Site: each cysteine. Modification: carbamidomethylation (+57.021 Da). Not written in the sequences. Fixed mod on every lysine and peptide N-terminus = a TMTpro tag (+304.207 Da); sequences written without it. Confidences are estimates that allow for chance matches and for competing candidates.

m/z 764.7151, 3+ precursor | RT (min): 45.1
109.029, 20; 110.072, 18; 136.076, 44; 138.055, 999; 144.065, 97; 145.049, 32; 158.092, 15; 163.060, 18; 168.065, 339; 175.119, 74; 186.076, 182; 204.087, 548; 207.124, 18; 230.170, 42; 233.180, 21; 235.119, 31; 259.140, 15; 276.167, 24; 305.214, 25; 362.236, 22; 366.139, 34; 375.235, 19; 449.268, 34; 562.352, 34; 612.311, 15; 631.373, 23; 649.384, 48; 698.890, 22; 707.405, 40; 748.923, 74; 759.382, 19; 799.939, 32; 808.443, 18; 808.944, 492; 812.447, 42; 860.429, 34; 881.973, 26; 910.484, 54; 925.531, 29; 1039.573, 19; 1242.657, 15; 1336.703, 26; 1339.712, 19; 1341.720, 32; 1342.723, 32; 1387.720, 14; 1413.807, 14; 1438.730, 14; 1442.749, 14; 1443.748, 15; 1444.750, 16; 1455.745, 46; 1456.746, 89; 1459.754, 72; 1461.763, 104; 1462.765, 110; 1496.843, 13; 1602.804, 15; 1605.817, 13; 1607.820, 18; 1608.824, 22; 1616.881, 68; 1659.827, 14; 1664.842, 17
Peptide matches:
  GSLSYLN[Glycan:HexNAc2Hex2Fuc1]VTR via the M+2 peak (90%)
Modified residues: an N-glycan of composition HexNAc2Hex2Fuc1 on N7 | Formula: C90[13C]7H161N17[15N]2O43 | Theoretical neutral mass: 2289.1171 Da | Explained intensity: 75% | Protein's organism: Homo sapiens | Order not fixed by the main ion series: none
Fragment annotation: imm(Y) = 136.076, HexNAc fragment oxonium = 138.055, HexNAc fragment oxonium = 144.065, y1-NH3 = 158.092, HexNAc-2H2O oxonium = 168.065, y1 = 175.119, HexNAc-H2O oxonium = 186.076, HexNAc oxonium = 204.087, y2-NH3 = 259.140, y2 = 276.167, tag ion = 305.214, b1 = 362.236, HexHexNAc oxonium = 366.139, y3 = 375.235, b2 = 449.268, b3 = 562.352, b4-H2O = 631.373, b4 = 649.384, Y0 2+ = 707.405, Y1 2+ = 808.944, b5 = 812.447, Y1+Fuc 2+ = 881.973, Y2 2+ = 910.484, b6 = 925.531, b7 = 1039.573, Y0 = 1413.807, Y1 = 1616.881

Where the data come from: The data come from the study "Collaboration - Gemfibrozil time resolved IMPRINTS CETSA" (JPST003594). Source organism: Homo sapiens. Recorded for this sample: strain: PC3; fraction: 12. Digestion was done with trypsin. Run on Q Exactive, fragmented with HCD.